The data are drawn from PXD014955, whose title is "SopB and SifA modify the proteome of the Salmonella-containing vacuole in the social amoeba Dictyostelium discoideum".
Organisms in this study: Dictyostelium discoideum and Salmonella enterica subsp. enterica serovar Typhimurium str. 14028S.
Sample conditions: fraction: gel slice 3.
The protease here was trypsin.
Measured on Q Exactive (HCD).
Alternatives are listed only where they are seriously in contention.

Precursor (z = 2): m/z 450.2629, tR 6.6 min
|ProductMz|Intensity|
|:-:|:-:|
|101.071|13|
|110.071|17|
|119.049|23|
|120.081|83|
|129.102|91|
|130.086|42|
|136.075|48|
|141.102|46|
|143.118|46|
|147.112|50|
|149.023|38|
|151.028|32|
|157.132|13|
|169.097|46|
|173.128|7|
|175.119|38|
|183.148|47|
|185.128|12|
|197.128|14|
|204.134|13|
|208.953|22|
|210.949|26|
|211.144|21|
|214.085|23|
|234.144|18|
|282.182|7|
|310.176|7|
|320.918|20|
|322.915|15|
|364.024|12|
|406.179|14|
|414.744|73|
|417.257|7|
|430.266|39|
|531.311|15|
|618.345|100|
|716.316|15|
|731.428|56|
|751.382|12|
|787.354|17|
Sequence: APISTPVSK (confident)
Molecular formula: C40H70N10O13; Calculated monoisotopic mass: 898.5124 Da; Mass error: -1.3 ppm; Cleavages seen: 7 of 8; From protein: U3 snoRNP protein (utp14, Q54WV7); Taxon: Dictyostelium discoideum; Order not shown by the fragments: P6-V7
Peak identities: 618.345 y6, 129.102 y1-H2O, 414.744 y8(2+), 731.428 y7, 147.112 y1, 141.102 a2, 169.097 b2, 130.086 y1-NH3, 430.266 y4, 234.144 y2, 531.311 y5, 282.182 b3